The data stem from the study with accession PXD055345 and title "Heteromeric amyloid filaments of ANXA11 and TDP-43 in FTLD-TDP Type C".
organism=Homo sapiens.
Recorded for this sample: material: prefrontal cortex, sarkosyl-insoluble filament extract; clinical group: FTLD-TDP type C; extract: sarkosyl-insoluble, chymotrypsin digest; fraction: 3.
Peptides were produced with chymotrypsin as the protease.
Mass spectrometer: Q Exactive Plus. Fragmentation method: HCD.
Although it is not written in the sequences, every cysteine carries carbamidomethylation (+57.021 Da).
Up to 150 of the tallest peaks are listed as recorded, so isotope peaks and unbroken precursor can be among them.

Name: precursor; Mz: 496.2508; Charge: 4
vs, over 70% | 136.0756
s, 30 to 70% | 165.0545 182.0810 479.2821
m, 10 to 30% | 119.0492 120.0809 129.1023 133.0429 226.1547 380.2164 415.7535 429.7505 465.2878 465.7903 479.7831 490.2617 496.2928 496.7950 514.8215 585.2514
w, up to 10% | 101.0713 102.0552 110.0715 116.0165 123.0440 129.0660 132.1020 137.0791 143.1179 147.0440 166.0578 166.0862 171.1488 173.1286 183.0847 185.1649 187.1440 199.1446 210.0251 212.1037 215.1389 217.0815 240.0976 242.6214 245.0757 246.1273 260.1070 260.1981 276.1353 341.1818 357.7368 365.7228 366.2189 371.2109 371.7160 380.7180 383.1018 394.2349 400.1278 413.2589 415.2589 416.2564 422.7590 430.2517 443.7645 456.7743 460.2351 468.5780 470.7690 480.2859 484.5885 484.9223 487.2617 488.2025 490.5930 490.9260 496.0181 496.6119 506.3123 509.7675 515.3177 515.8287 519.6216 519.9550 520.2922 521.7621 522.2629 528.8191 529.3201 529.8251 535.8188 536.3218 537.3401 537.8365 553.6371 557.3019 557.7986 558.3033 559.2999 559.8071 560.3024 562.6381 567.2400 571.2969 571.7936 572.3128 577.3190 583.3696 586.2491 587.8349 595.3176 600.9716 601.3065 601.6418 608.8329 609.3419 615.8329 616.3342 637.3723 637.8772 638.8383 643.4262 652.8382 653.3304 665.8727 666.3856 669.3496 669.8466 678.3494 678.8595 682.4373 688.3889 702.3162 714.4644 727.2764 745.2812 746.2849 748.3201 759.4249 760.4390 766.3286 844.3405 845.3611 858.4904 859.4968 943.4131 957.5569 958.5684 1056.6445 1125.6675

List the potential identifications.
AGFQRKAVVVCPKDEDY - 0.99

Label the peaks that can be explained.
a2 101.0713, E immonium 102.0552, F immonium 120.0809, b2 129.0660, C(cam) immonium 133.0429, Y immonium 136.0756, Y immonium iso1 137.0791, int. VV-CO 171.1488, y1 182.0810, y1 iso1 183.0847, int. VV 199.1446, int. DE-CO 217.0815, int. PK 226.1547, int. DE 245.0757, int. VC 260.1070, b3 276.1353, int. PKD 341.1818, b7-H2O^2 371.2109, b7-H2O^2 iso1 371.7160, b7^2 380.2164, b7^2 iso1 380.7180, int. QRK 413.2589, b8^2 429.7505, b8^2 iso1 430.2517, b9-NH3^2 470.7690, b9^2 479.2821, b9^2 iso1 479.7831, b9^2 iso2 480.2859, b14^3 519.6216, b14^3 iso1 519.9550, b14^3 iso2 520.2922, b10^2 528.8191, b10^2 iso1 529.3201, b10^2 iso2 529.8251, b15^3 562.6381, int. PKDED 585.2514, int. PKDED iso1 586.2491, b16^3 600.9716, b16^3 iso1 601.3065, b16^3 iso2 601.6418, b11^2 608.8329, b6 688.3889, y6-H2O 748.3201, b7 759.4249, y6 766.3286, b8 858.4904, b8 iso1 859.4968, b9 957.5569, b9 iso1 958.5684, b10 1056.6445

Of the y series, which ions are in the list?
y1 and y6.

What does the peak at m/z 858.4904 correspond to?
That peak, m/z 858.4904, is b8: the first 8 residues (AGFQRKAV), charge 1+.

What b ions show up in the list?
b2, b3, b6, b7, b8, b9, b10, b11, b14, b15 and b16.

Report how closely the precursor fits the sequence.
Against the calculated m/z of 496.2505, the error is +0.7 ppm.